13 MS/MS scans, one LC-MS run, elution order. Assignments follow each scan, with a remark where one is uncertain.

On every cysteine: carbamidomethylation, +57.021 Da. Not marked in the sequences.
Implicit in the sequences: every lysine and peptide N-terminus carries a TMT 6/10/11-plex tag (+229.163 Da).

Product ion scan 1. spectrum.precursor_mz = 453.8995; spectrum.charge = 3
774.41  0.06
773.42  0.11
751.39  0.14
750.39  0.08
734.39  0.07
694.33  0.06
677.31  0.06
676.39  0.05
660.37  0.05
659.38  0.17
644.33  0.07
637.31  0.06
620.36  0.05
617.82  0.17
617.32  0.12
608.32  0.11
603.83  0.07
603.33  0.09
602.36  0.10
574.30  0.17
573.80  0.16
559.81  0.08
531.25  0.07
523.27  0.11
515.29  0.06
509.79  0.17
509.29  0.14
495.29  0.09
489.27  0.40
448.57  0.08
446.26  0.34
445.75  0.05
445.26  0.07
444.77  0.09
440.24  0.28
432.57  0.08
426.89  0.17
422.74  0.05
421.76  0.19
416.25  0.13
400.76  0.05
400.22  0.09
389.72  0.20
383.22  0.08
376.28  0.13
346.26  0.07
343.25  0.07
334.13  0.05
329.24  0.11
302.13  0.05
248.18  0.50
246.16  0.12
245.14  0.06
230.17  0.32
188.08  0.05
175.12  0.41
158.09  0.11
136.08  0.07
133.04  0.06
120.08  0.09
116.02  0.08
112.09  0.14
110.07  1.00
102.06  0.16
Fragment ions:
ion	m/z
y1 +R	175.12
y2 +A	246.16
y3 +H	383.22
y4 +G	440.24
b1 +V	329.24
b2 +C	489.27
b4 +LG	659.38
b5 +N	773.42
y1-NH3	158.09
y5-CH4SO	523.27
prec-CH4SO^3	432.57
immonium H	110.07
immonium R-NH3	112.09
immonium C(cam)	133.04
whole tag	230.17
Candidates:
1) VCLGNM[Oxidation]GHAR | 99%

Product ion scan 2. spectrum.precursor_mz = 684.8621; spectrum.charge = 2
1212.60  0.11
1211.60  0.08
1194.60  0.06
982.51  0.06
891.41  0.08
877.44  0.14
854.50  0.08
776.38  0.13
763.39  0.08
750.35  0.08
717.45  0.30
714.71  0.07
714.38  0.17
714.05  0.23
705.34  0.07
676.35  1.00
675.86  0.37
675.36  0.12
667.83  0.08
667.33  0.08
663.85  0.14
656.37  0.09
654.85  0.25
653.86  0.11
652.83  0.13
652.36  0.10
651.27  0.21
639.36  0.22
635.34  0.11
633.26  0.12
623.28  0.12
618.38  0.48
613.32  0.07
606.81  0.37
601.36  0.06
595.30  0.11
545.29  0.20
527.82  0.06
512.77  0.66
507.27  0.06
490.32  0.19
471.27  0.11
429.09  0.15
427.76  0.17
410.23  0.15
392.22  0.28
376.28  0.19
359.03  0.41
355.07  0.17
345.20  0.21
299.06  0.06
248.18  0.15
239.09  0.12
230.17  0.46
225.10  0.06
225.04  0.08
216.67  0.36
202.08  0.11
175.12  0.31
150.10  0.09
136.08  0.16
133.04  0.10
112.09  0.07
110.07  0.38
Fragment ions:
ion	m/z
y1 +R	175.12
y4 +PCL	545.29
y7^2 +WHR	512.77
b1 +D	345.20
b7	1194.60
prec-H2O^2	675.86
prec-NH3^2	676.35
immonium H	110.07
immonium R-NH3	112.09
immonium C(cam)	133.04
whole tag	230.17
Candidates:
1) DWHRPCLR | 80%
2) something else | 20%

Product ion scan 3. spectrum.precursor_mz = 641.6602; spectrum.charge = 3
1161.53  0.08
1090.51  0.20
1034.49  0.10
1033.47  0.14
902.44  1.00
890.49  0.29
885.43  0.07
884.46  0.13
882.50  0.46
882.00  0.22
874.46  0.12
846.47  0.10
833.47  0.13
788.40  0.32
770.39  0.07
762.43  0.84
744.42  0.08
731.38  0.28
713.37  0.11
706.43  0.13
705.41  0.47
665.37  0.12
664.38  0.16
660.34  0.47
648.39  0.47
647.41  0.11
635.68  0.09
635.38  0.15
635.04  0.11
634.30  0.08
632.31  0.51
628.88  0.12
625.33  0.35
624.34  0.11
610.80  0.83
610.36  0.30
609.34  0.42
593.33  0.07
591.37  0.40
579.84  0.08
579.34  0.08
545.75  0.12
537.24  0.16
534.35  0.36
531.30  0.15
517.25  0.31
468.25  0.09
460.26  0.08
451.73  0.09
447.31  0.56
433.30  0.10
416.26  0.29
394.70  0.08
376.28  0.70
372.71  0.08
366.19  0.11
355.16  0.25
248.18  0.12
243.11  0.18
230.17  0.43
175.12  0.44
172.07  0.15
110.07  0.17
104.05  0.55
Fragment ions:
ion	m/z
y1 +K	376.28
y2 +A	447.31
y3 +S	534.35
y4 +G	591.37
y5 +G	648.39
y6 +G	705.41
y7 +G	762.43
y8 +A	833.47
y9 +G	890.49
b2 +TE	460.26
b3 +A	531.30
b4 +E	660.34
b5 +A	731.38
b6 +G	788.40
b7 +N	902.44
b8 +M	1033.47
b9 +G	1090.51
b10 +A	1161.53
y7-H2O	744.42
y7-H2O^2	372.71
b5-H2O	713.37
b6-H2O	770.39
int GN	172.07
int AGN	243.11
immonium M	104.05
whole tag	230.17
Candidates:
1) TEAEAGNMGAGGGGSAK | 99%

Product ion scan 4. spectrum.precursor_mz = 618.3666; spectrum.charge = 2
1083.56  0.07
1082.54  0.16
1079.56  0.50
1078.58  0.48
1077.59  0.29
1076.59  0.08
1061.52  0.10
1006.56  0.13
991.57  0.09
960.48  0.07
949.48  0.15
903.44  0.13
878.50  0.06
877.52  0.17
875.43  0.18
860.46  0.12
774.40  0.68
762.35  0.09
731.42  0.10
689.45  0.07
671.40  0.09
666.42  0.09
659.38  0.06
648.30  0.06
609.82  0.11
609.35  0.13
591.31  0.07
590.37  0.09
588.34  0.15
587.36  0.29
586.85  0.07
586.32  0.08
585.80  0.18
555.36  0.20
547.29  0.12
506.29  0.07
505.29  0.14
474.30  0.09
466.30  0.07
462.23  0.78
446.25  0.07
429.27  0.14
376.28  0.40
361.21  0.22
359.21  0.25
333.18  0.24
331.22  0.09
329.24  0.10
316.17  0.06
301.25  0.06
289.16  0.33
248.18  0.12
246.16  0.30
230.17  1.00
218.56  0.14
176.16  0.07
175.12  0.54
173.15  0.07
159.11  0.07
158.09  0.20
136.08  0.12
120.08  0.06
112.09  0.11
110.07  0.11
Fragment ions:
ion	m/z
y1 +K	376.28
y4 +AIE	689.45
y6 +ST	877.52
b1 +E	359.21
b2 +S	446.25
b3 +T	547.29
b5 +AI	731.42
b6 +E	860.46
a1	331.22
whole tag	230.17
Candidates:
1) ESTAIEK | 90%
Apparently also in the isolation window: MLNADEGTR (2+, m/z 618.32): y1 175.12, y4 462.23, b3 588.34, y6 648.30, b4 659.38, b5 774.40, y8 875.43, b6 903.44, b8 1061.52

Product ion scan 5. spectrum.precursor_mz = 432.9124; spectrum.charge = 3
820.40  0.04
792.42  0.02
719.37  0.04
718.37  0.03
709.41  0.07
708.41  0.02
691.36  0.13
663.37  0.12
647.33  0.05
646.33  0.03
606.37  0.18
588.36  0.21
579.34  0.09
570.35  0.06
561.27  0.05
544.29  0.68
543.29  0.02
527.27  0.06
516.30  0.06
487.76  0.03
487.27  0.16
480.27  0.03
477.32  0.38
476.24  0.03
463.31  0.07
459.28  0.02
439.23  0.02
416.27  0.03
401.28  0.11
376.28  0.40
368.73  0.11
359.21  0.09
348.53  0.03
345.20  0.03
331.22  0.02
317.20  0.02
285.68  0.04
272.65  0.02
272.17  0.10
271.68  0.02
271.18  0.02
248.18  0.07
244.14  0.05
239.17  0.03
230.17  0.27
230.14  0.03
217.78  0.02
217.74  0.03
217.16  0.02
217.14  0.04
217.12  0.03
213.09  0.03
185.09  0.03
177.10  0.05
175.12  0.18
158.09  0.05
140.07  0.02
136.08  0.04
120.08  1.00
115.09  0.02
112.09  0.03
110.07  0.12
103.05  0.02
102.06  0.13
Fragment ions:
ion	m/z
y1 +K	376.28
y2 +T	477.32
y2^2	239.17
y3 +E	606.37
b1 +E	359.21
b2 +Q	487.27
b3 +G	544.29
b4 +F	691.36
b5 +E	820.40
y3-H2O	588.36
b3-NH3	527.27
a1	331.22
a2	459.28
a3	516.30
a4	663.37
a5	792.42
immonium E	102.06
immonium F	120.08
whole tag	230.17
Candidates:
1) EQGFETK | 99%

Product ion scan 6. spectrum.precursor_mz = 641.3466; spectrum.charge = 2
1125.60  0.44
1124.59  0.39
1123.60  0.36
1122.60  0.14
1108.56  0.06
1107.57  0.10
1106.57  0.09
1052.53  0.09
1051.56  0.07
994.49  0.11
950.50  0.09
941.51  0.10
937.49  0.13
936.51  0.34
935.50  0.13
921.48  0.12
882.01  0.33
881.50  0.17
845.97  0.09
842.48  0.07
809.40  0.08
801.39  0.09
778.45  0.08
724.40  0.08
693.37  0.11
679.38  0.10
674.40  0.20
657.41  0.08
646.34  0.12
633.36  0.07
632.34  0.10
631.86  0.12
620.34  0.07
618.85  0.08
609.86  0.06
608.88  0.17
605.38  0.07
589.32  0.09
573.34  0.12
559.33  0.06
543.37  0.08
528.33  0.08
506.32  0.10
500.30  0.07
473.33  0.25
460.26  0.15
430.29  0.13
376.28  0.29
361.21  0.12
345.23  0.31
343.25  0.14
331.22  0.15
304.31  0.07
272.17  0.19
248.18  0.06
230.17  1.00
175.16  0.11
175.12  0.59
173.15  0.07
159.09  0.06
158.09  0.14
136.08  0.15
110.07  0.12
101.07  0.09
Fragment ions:
ion	m/z
y1 +R	175.12
y3 +GL	345.23
y6 +GYQ	693.37
y8 +VE	921.48
b1 +M	361.21
b3 +VE	589.32
b4 +G	646.34
b5 +Y	809.40
b7 +QG	994.49
b8 +L	1107.57
y1-NH3	158.09
prec-H2O^2	632.34
immonium Q	101.07
immonium Y	136.08
whole tag	230.17
Candidates:
1) MVEGYQGLR | 99%

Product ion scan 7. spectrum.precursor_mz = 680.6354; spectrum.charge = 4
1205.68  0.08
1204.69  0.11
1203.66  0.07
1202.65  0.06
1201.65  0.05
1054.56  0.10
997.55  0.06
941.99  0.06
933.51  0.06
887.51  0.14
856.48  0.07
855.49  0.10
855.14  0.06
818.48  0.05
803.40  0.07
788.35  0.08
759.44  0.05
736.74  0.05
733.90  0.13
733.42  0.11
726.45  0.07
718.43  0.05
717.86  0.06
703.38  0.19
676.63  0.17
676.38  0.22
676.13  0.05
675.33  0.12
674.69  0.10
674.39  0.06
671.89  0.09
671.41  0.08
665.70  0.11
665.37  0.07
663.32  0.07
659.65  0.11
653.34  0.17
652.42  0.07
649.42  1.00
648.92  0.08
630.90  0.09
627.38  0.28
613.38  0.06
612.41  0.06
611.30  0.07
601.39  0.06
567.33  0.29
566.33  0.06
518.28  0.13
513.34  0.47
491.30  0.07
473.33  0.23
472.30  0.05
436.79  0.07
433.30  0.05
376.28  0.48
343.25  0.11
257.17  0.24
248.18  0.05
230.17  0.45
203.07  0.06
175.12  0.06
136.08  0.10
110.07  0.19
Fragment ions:
ion	m/z
y1 +K	376.28
y2 +H	513.34
y2^2	257.17
y3 +V	612.41
y4 +N	726.45
y5 +E	855.49
y11^2	733.90
b1 +I	343.25
b2 +E	472.30
b6^2	627.38
b8^2 +PD	733.42
b13^2	997.55
b13^3	665.37
b14^2 +N	1054.56
b14^3	703.38
prec-H2O^4	676.13
prec-NH3^4	676.38
immonium H	110.07
whole tag	230.17
prec-NH3^4 isotope	676.63
Candidates:
1) IETWHKPDLGTQENVHK | 99%

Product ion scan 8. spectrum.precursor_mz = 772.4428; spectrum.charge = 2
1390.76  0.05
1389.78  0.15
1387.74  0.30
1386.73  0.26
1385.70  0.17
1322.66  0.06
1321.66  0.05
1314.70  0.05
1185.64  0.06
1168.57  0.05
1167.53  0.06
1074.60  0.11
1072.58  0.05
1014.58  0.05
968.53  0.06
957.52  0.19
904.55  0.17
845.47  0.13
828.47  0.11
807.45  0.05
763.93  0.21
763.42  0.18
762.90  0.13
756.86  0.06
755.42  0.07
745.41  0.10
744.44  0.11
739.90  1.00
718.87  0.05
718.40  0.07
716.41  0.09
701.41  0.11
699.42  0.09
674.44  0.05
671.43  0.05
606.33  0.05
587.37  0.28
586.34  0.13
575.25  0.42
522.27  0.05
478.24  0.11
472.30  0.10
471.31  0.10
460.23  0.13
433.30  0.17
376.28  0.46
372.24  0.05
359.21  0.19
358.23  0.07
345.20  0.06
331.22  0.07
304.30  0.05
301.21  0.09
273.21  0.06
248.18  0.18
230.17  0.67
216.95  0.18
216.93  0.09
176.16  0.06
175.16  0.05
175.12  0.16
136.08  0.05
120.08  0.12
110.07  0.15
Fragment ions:
ion	m/z
y1 +K	376.28
y3 +PN	587.37
y4 +E	716.41
y5 +E	845.47
y7 +NI	1072.58
b1 +E	359.21
b2 +L	472.30
b3 +N	586.34
b4 +I	699.42
b5 +E	828.47
b6 +E	957.52
a1	331.22
a4	671.43
prec-NH3^2	763.93
whole tag	230.17
Candidates:
1) ELNIEEPNK | 99%

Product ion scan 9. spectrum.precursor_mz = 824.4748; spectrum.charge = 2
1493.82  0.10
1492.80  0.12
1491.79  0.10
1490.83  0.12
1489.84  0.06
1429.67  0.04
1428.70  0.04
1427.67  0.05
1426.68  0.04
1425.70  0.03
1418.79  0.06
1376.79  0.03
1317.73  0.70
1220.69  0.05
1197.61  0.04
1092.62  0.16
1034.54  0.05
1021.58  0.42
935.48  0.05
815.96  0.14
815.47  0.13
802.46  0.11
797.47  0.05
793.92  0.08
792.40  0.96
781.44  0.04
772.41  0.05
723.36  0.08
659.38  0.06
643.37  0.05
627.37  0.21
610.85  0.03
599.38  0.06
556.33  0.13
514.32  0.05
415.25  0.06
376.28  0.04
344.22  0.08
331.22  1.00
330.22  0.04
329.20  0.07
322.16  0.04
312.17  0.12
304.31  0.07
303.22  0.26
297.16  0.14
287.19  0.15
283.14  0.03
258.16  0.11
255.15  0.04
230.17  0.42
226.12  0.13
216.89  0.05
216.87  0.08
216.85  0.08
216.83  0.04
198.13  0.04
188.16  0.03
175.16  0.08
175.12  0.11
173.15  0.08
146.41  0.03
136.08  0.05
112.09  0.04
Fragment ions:
ion	m/z
y1 +R	175.12
y3 +GP	329.20
y10	1021.58
y11 +A	1092.62
y13 +PQ	1317.73
b1 +T	331.22
b3 +PQ	556.33
b4 +A	627.37
b10	1220.69
b12 +VG	1376.79
y2-NH3	255.15
y3-NH3	312.17
a1	303.22
a4	599.38
prec-H2O^2	815.47
prec-NH3^2	815.96
int PQ-CO	198.13
int PQ	226.12
int PAN	283.14
int PQA	297.16
immonium R-NH3	112.09
whole tag	230.17
Candidates:
1) TPQAPTPANLVGPR | 99%
Apparently also in the isolation window: NAVEEYVYEM[Oxidation]R (2+, m/z 824.40): y2 322.16, b2 415.25, b3 514.32, b5 772.41, b7 1034.54, b8 1197.61

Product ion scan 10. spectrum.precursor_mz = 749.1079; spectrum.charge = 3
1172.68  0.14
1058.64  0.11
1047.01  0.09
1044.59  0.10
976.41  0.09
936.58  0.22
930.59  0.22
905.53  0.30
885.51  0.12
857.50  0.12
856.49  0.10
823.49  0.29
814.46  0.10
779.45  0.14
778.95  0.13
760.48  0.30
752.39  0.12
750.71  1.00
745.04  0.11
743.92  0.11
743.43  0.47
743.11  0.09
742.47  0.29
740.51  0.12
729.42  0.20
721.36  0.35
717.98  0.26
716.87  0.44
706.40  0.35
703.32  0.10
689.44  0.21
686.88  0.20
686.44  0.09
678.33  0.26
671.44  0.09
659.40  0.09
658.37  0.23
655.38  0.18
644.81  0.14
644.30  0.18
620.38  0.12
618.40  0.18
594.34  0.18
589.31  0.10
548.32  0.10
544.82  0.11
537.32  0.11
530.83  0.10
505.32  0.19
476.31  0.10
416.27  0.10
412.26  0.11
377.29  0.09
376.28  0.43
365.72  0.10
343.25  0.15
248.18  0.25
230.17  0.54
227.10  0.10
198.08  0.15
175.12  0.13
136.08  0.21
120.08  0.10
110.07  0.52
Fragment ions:
ion	m/z
y1 +K	376.28
y2 +E	505.32
y3 +I	618.40
y4 +A	689.44
y5 +A	760.48
y7 +GL	930.59
y8 +Q	1058.64
y9 +N	1172.68
y10^2 +H	655.38
b1 +L	343.25
b4 +LET	686.44
b5 +H	823.49
b6 +I	936.58
b7^2 +H	537.32
b8^2 +N	594.34
b9^2 +Q	658.37
b10^2 +G	686.88
b11^2 +L	743.43
b12^2 +A	778.95
b13^2 +A	814.46
y4-H2O	671.44
y5-H2O	742.47
prec-H2O^3	743.11
immonium H	110.07
whole tag	230.17
b12^2 isotope	779.45
Candidates:
1) LLETHIHNQGLAAIEK | 99%

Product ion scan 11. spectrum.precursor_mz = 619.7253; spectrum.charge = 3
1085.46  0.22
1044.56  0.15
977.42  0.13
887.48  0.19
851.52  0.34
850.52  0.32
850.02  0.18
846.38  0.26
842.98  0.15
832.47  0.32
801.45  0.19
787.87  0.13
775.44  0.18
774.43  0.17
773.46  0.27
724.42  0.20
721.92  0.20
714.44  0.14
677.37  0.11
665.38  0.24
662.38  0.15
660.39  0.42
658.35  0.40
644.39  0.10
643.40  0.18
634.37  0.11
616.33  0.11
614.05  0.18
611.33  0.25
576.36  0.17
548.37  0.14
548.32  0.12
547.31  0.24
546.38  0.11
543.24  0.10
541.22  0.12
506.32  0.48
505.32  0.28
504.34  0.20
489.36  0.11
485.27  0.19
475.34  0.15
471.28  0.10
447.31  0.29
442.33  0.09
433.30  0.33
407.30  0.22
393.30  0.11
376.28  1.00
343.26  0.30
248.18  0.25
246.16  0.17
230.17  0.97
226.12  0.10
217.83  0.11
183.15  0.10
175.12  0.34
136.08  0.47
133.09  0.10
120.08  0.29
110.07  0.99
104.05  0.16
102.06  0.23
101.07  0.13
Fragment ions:
ion	m/z
y1 +K	376.28
y2 +A	447.31
y3 +E	576.36
y7	1044.56
b1 +L	343.26
b3^2 +KL	407.30
b6^2 +PAN	548.37
prec-NH3^3	614.05
immonium E	102.06
whole tag	230.17
Candidates:
1) LKLPANWEAK | 99%

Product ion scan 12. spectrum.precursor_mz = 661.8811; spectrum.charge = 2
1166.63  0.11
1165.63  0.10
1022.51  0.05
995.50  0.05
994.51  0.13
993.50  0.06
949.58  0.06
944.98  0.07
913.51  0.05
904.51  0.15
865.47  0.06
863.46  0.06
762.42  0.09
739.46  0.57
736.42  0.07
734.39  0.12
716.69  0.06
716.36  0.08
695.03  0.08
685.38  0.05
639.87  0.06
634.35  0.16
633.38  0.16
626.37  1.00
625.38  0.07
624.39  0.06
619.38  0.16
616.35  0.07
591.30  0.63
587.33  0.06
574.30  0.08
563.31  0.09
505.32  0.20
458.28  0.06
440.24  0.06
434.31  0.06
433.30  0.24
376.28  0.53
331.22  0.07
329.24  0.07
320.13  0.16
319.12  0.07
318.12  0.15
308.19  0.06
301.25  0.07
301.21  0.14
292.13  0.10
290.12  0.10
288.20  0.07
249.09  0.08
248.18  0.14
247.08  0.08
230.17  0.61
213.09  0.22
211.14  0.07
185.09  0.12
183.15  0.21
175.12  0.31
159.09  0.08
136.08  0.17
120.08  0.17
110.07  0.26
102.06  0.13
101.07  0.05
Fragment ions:
ion	m/z
y1 +R	175.12
y6	736.42
y7 +E	865.47
y8 +E	994.51
b1 +V	329.24
b2 +E	458.28
b3 +E	587.33
b4 +F	734.39
a1	301.25
immonium E	102.06
immonium F	120.08
whole tag	230.17
Candidates:
1) VEEFLTTVR | 90%
Apparently also in the isolation window: APLDIPIPDPPPKDDEM[Oxidation]ETEQEK (5+, m/z 662.35): y1 376.28, b4 626.37, b5 739.46, y4 762.42, y5 863.46

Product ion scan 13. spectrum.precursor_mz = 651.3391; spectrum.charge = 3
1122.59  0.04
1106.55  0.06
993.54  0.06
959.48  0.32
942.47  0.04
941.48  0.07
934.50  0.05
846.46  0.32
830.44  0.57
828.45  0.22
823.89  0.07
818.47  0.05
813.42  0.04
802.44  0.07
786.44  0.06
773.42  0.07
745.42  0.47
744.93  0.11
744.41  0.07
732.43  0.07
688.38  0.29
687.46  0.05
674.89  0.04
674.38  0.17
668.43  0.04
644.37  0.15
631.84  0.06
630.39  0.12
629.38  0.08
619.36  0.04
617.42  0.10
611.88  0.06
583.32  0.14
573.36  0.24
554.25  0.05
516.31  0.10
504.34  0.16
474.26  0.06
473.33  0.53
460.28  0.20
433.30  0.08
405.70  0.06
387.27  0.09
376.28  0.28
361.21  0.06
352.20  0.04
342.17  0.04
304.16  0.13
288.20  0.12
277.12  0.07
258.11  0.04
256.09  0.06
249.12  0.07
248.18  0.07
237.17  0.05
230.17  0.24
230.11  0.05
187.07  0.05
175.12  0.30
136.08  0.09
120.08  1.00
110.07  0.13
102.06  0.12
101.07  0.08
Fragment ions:
ion	m/z
y1 +R	175.12
y2 +I	288.20
y3 +V	387.27
y4 +E	516.31
y5 +Q	644.37
y6 +E	773.42
y7 +G	830.44
y8 +E	959.48
y9 +F	1106.55
b1 +M	361.21
b2 +V	460.28
b3 +L	573.36
b4 +G	630.39
b5 +D	745.42
b6 +T	846.46
b7 +F	993.54
y7-NH3	813.42
y8-H2O	941.48
b6-H2O	828.45
a6	818.47
int EG	187.07
int EQ-CO	230.11
int TF	249.12
int EQ	258.11
int FE	277.12
immonium Q	101.07
immonium E	102.06
immonium F	120.08
whole tag	230.17
Candidates:
1) MVLGDTFEGEQEVIR | 99%

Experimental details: Material from Rattus norvegicus was analysed. Proteolysis was carried out with trypsin. Fragmentation: HCD; instrument: Q Exactive HF.